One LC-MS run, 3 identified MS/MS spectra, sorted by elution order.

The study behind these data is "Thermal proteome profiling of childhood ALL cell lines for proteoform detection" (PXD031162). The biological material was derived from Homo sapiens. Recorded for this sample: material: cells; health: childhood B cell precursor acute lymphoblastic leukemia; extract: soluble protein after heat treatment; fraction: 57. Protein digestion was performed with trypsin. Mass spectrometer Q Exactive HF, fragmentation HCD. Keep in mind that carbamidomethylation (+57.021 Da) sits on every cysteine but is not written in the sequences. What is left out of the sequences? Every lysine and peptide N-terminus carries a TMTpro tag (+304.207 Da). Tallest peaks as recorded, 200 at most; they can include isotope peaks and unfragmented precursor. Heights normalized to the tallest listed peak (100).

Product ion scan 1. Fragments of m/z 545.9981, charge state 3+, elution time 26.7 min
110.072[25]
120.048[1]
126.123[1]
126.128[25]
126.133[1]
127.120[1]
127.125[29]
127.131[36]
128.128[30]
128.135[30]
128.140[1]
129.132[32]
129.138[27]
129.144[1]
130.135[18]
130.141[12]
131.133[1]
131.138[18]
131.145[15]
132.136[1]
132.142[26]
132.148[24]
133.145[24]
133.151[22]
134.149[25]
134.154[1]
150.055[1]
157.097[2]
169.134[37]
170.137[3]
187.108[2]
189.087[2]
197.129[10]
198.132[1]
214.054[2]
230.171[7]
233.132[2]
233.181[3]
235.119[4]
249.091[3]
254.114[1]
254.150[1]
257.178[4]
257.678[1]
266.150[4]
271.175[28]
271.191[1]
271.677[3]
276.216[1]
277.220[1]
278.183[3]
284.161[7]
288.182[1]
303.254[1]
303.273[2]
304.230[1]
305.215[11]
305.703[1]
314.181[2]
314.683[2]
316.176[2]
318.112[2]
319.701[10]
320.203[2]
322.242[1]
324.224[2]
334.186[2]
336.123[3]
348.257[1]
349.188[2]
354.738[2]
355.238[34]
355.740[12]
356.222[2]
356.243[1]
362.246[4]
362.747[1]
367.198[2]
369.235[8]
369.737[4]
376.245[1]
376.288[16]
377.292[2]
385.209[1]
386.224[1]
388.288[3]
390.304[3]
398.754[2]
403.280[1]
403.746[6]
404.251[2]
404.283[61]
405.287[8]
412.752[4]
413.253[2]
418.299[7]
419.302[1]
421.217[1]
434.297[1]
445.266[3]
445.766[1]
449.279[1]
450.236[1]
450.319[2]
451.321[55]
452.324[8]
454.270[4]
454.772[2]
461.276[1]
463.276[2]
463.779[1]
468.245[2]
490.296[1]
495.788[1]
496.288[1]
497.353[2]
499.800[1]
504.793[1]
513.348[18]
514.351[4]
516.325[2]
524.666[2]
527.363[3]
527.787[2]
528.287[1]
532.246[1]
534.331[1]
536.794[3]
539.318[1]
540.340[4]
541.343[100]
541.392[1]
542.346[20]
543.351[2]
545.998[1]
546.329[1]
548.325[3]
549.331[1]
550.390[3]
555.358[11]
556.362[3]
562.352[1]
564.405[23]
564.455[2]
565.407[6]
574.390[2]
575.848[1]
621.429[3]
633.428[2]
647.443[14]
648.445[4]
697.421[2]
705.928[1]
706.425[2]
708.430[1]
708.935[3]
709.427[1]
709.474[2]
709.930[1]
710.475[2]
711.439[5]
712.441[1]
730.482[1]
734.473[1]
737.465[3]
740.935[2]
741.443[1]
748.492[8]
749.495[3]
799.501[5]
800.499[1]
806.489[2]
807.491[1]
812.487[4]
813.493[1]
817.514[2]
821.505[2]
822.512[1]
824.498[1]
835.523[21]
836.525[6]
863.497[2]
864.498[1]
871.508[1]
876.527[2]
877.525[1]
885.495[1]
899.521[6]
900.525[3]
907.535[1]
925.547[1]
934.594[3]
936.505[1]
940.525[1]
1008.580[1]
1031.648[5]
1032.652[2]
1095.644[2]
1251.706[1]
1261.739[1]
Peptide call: VHPVSTM[+15.9949]IK
Match confidence: 99%
Modifications: oxidation on M7
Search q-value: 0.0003
Fragment annotation: 110.072 is imm. H; 126.123 is reporter ion; 126.128 is reporter ion; 126.133 is reporter ion; 127.120 is reporter ion; 127.125 is reporter ion; 127.131 is reporter ion; 128.128 is reporter ion; 128.135 is reporter ion; 128.140 is reporter ion; 129.132 is reporter ion; 129.138 is reporter ion; 129.144 is reporter ion; 130.135 is reporter ion; 130.141 is reporter ion; 131.133 is reporter ion; 131.138 is reporter ion; 131.145 is reporter ion; 132.136 is reporter ion; 132.142 is reporter ion; 132.148 is reporter ion; 133.145 is reporter ion; 133.151 is reporter ion; 134.149 is reporter ion; 134.154 is reporter ion; 169.134 is PV-CO internal; 170.137 is PV-CO internal isotope; 187.108 is VS internal; 189.087 is ST internal; 197.129 is PV internal; 198.132 is PV internal isotope; 235.119 is HP internal; 249.091 is TM[+15.9949] internal; 266.150 is PVS-H2O internal; 271.175 is b2++; 271.677 is b2++ isotope; 284.161 is PVS internal; 305.215 is cleaved tag; 318.112 is STM[+15.9949]-H2O internal; 319.701 is b3++; 320.203 is b3++ isotope; 324.224 is y3-CH4SO++; 334.186 is HPV internal; 336.123 is STM[+15.9949] internal; 356.222 is y3++; 369.235 is b4++; 369.737 is b4++ isotope; 376.288 is a1; 377.292 is a1 isotope; 385.209 is PVST internal; 403.746 is b5-H2O++; 404.251 is b5-H2O++ isotope; 404.283 is b1; 405.287 is b1 isotope; 412.752 is b5++; 413.253 is b5++ isotope; 421.217 is HPVS internal; 434.297 is y1-NH3; 451.321 is y1; 452.324 is y1 isotope; 454.270 is b6-H2O++; 454.772 is b6-H2O++ isotope; 463.276 is b6++; 463.779 is b6++ isotope; 499.800 is y6++; 513.348 is a2; 514.351 is a2 isotope; 516.325 is y7-CH4SO++; 524.666 is precursor-CH4SO+++; 527.787 is b7-H2O++; 528.287 is b7-H2O++ isotope; 532.246 is PVSTM[+15.9949] internal; 536.794 is b7++; 539.318 is y7-H2O++; 541.343 is b2; 542.346 is b2 isotope; 543.351 is b2 2nd isotope; 545.998 is precursor+++; 546.329 is precursor+++ isotope; 548.325 is y7++; 564.405 is y2; 565.407 is y2 isotope; 647.443 is y3-CH4SO; 648.445 is y3-CH4SO isotope; 709.474 is a4; 711.439 is y3; 712.441 is y3 isotope; 737.465 is b4; 748.492 is y4-CH4SO; 749.495 is y4-CH4SO isotope; 806.489 is b5-H2O; 807.491 is b5-H2O isotope; 812.487 is y4; 813.493 is y4 isotope; 824.498 is b5; 835.523 is y5-CH4SO; 836.525 is y5-CH4SO isotope; 899.521 is y5; 900.525 is y5 isotope; 907.535 is b6-H2O; 925.547 is b6; 934.594 is y6-CH4SO; 1008.580 is b7-CH4SO; 1031.648 is y7-CH4SO; 1032.652 is y7-CH4SO isotope; 1095.644 is y7

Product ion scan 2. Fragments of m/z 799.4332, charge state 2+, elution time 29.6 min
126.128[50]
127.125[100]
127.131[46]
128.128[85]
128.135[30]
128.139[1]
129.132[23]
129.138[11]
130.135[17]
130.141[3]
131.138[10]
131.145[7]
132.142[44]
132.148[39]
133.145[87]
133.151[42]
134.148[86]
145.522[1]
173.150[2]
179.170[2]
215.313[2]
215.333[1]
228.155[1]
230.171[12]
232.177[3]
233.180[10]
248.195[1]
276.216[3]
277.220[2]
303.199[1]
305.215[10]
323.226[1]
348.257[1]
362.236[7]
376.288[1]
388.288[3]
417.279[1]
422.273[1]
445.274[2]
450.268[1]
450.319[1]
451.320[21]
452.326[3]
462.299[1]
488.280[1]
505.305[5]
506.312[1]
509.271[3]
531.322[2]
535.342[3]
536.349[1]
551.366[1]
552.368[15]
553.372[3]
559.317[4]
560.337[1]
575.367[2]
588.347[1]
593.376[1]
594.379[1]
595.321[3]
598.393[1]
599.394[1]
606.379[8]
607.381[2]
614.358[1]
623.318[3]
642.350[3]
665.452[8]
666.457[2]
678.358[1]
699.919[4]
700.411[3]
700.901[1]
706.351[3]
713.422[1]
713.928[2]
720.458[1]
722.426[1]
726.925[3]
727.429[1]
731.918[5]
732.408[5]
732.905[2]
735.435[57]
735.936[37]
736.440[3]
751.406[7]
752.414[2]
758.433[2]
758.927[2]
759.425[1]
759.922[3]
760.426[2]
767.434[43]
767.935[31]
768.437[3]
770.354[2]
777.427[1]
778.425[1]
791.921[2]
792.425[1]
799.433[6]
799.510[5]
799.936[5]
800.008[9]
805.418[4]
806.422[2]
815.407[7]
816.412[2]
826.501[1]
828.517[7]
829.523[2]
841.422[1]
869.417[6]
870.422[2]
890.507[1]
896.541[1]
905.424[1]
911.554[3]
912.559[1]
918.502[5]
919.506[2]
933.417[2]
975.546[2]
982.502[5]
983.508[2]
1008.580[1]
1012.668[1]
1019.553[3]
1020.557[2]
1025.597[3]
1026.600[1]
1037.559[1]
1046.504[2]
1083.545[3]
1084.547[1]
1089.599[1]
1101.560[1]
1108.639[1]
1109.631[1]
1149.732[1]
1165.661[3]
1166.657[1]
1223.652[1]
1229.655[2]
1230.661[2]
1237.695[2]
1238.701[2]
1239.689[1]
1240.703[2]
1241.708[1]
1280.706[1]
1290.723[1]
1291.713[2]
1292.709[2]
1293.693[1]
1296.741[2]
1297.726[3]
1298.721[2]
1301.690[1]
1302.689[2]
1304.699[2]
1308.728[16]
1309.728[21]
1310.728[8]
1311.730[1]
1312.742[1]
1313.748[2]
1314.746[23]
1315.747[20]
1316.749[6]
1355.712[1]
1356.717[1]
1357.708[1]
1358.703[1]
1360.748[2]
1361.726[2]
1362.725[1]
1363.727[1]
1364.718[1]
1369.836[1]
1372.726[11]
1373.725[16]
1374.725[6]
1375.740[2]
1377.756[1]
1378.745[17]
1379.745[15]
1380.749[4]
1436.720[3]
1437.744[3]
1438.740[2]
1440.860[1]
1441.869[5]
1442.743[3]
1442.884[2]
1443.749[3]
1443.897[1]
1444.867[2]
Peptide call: GM[+15.9949]NM[+15.9949]YLTK
Match confidence: 99%
Modifications: oxidation on M2 and oxidation on M4
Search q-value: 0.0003
Fragment annotation: 126.128 is reporter ion; 127.125 is reporter ion; 127.131 is reporter ion; 128.128 is reporter ion; 128.135 is reporter ion; 128.139 is reporter ion; 129.132 is reporter ion; 129.138 is reporter ion; 130.135 is reporter ion; 130.141 is reporter ion; 131.138 is reporter ion; 131.145 is reporter ion; 132.142 is reporter ion; 132.148 is reporter ion; 133.145 is reporter ion; 133.151 is reporter ion; 134.148 is reporter ion; 305.215 is cleaved tag; 362.236 is b1; 445.274 is b2-CH4SO; 451.320 is y1; 452.326 is y1 isotope; 488.280 is y5++; 509.271 is b2; 535.342 is y2-NH3; 536.349 is y2-NH3 isotope; 552.368 is y2; 553.372 is y2 isotope; 559.317 is b3-CH4SO; 595.321 is a3; 623.318 is b3; 665.452 is y3; 666.457 is y3 isotope; 706.351 is b4-CH4SO; 767.434 is precursor-CH4SO++; 767.935 is precursor-CH4SO++ isotope; 768.437 is precursor-CH4SO++ 2nd isotope; 770.354 is b4; 799.433 is precursor++; 799.936 is precursor++ isotope; 828.517 is y4; 829.523 is y4 isotope; 869.417 is b5-CH4SO; 870.422 is b5-CH4SO isotope; 905.424 is a5; 911.554 is y5-CH4SO; 912.559 is y5-CH4SO isotope; 933.417 is b5; 975.546 is y5; 982.502 is b6-CH4SO; 983.508 is b6-CH4SO isotope; 1025.597 is y6-CH4SO; 1026.600 is y6-CH4SO isotope; 1046.504 is b6; 1083.545 is b7-CH4SO; 1084.547 is b7-CH4SO isotope; 1089.599 is y6

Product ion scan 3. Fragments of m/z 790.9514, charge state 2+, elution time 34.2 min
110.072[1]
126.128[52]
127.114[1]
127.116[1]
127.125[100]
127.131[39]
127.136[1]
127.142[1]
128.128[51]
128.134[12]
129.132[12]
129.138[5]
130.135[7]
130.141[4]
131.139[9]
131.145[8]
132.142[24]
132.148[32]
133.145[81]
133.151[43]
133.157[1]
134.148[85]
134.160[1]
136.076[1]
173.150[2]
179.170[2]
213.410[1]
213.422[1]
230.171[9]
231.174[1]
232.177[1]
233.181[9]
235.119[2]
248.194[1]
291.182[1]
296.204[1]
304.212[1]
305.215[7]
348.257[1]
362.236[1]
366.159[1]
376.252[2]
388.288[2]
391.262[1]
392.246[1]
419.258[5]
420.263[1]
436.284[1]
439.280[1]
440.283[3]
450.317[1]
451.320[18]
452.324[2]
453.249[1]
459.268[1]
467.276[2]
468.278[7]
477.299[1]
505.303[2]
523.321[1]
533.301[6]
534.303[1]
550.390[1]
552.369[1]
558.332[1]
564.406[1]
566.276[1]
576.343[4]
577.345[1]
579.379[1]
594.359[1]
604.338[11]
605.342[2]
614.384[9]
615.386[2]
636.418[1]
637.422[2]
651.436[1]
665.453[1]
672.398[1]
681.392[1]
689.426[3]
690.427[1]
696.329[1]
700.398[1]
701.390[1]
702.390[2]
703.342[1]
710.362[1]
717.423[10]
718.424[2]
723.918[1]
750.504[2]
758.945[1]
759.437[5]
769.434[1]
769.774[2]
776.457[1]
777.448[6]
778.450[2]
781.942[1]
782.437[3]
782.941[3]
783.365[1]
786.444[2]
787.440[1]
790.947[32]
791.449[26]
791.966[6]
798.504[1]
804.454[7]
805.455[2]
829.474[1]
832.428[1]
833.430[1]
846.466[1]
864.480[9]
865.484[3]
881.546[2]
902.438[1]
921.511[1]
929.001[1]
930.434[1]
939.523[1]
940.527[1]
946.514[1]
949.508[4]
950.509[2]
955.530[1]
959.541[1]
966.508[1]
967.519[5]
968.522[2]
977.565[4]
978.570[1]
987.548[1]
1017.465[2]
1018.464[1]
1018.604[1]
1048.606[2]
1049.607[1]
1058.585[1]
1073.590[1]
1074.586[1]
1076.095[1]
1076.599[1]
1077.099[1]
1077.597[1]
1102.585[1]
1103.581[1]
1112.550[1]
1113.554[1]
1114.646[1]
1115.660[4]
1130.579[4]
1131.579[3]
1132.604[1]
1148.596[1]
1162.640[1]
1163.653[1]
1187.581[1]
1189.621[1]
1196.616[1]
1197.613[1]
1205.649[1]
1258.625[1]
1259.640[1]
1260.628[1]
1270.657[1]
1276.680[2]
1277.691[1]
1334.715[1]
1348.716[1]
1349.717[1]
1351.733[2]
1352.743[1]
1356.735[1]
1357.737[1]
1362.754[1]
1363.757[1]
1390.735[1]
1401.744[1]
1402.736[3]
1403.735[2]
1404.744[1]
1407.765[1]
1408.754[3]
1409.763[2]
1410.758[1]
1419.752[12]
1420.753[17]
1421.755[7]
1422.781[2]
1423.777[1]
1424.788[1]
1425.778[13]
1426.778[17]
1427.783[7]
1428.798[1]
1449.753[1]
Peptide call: NNALSYYK
Match confidence: 99%
Modifications: only the fixed ones
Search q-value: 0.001
Fragment annotation: 126.128 is reporter ion; 127.125 is reporter ion; 127.131 is reporter ion; 127.136 is reporter ion; 128.128 is reporter ion; 128.134 is reporter ion; 129.132 is reporter ion; 129.138 is reporter ion; 130.135 is reporter ion; 130.141 is reporter ion; 131.139 is reporter ion; 131.145 is reporter ion; 132.142 is reporter ion; 132.148 is reporter ion; 133.145 is reporter ion; 133.151 is reporter ion; 133.157 is reporter ion; 134.148 is reporter ion; 134.160 is reporter ion; 136.076 is imm. Y; 305.215 is cleaved tag; 391.262 is a1; 419.258 is b1; 420.263 is b1 isotope; 451.320 is y1; 452.324 is y1 isotope; 505.303 is a2; 533.301 is b2; 534.303 is b2 isotope; 576.343 is a3; 577.345 is a3 isotope; 604.338 is b3; 605.342 is b3 isotope; 614.384 is y2; 615.386 is y2 isotope; 689.426 is a4; 690.427 is a4 isotope; 700.398 is b4-NH3; 717.423 is b4; 718.424 is b4 isotope; 759.437 is y3-H2O; 776.457 is a5; 777.448 is y3; 778.450 is y3 isotope; 781.942 is precursor-H2O++; 782.437 is precursor-NH3++; 782.941 is precursor-NH3++ isotope; 786.444 is b5-H2O; 790.947 is precursor++; 791.449 is precursor++ isotope; 804.454 is b5; 805.455 is b5 isotope; 846.466 is y4-H2O; 864.480 is y4; 865.484 is y4 isotope; 939.523 is a6; 940.527 is a6 isotope; 949.508 is b6-H2O; 950.509 is b6-H2O isotope; 967.519 is b6; 968.522 is b6 isotope; 977.565 is y5; 978.570 is y5 isotope; 1048.606 is y6; 1049.607 is y6 isotope; 1102.585 is a7; 1103.581 is a7 isotope; 1130.579 is b7; 1131.579 is b7 isotope; 1162.640 is y7; 1163.653 is y7 isotope